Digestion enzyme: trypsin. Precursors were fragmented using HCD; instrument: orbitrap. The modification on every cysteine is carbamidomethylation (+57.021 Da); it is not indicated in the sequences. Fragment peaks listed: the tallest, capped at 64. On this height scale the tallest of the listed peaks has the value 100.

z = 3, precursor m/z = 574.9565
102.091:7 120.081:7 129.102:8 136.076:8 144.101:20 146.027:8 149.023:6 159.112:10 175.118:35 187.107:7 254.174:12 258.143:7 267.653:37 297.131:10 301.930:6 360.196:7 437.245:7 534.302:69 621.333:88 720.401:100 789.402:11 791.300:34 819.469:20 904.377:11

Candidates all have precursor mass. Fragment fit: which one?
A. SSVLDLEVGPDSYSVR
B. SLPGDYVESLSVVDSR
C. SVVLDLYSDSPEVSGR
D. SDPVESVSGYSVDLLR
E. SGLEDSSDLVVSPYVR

E
Matched b and y fragment ions: 1 for A, 1 for B, 2 for C, 1 for D and 10 for E.

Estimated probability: 0.99
Fragment assignments:
175.118 → y1
437.245 → y3
534.302 → y4
267.653 → y4++
621.333 → y5
720.401 → y6
819.469 → y7
258.143 → b3
791.300 → b8
904.377 → b9
159.112 → int VS-CO
187.107 → int VS
136.076 → Imm-Y